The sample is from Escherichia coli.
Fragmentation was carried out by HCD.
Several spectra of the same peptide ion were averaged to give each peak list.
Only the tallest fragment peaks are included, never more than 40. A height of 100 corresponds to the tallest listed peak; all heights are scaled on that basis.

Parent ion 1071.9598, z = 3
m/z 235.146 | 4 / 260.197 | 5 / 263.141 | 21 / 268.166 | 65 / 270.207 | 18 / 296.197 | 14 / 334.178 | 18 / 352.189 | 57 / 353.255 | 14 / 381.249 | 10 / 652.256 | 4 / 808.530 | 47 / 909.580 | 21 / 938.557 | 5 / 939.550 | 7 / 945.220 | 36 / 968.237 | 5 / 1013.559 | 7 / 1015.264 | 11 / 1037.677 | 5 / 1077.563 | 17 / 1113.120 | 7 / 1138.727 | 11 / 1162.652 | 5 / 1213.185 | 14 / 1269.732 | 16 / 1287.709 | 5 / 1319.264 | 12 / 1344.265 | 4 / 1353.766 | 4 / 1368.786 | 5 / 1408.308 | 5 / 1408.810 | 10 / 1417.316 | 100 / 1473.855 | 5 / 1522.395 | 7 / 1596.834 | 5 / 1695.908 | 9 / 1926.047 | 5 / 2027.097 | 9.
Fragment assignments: y26++ at 1417.316, b3 at 268.166, y8 at 808.530, internal-VY at 263.141, y9 at 909.580, internal-VYA at 334.178, y23++ at 1269.732, internal-PVV at 296.197, a4 at 353.255, y22++ at 1213.185, y24++ at 1319.264, y11 at 1138.727, y28+++ at 1015.264, y26-NH3++ at 1408.810, b4 at 381.249, y20++ at 1113.120, y28++ at 1522.395, y25++ at 1368.786, y26-H2O++ at 1408.308, y21++ at 1162.652, y17++ at 938.557, y10 at 1037.677, y27++ at 1473.855, y2 at 260.197, internal-VY-CO at 235.146
Candidate: GLPIPVVITVYADRSFTFVTKTPPAAVLLK, confident
Formula: C154H249N35O39 | Theoretical neutral mass: 3212.8577 Da | Share of listed intensity explained: 69% | Bonds covered: 15 of 29 | Taxon: Escherichia coli